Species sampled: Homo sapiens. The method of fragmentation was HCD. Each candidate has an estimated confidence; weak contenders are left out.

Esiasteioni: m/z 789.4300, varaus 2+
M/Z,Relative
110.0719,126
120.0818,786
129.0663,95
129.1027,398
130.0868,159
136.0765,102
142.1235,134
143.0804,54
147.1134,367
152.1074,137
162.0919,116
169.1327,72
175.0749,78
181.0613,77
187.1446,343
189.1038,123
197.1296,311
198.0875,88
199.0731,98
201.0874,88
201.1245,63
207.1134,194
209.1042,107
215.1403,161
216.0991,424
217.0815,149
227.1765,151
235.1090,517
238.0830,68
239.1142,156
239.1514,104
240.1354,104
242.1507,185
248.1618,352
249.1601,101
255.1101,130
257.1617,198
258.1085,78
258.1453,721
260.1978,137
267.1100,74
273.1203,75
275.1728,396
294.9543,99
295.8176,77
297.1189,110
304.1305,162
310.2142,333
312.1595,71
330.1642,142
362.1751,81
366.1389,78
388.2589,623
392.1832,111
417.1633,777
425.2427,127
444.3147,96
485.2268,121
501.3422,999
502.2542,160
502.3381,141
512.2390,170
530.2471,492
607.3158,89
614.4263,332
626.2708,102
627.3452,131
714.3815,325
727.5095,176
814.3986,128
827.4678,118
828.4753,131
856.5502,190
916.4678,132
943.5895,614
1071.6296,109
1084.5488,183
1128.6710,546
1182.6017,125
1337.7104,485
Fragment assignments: {"147.1134": "y1 +K", "275.1728": "y2 +Q", "388.2589": "y3 +L", "501.3422": "y4 +L", "614.4263": "y5 +I", "727.5095": "y6 +L", "856.5502": "y7 +E", "943.5895": "y8 +S", "1071.6296": "y9 +Q", "1128.6710": "y10 +G", "235.1090": "b2 +FS", "129.1027": "y1-18", "130.0868": "y1-17", "257.1617": "y2-18", "258.1453": "y2-17", "304.1305": "b3-18", "207.1134": "a2", "255.1101": "int. SQG-18", "273.1203": "int. SQG", "120.0818": "immonium F"}
Putative peptide: FSSQGQSELILLQK - 99%
Calculated mass: 1576.8461 Da; Error: -0.4 ppm; Share of listed intensity explained: 45%; Bond coverage: 11 of 13; Taxon: Homo sapiens; Observed mass: 1576.845 Da; Order taken from the database: F1-S2, S3-Q4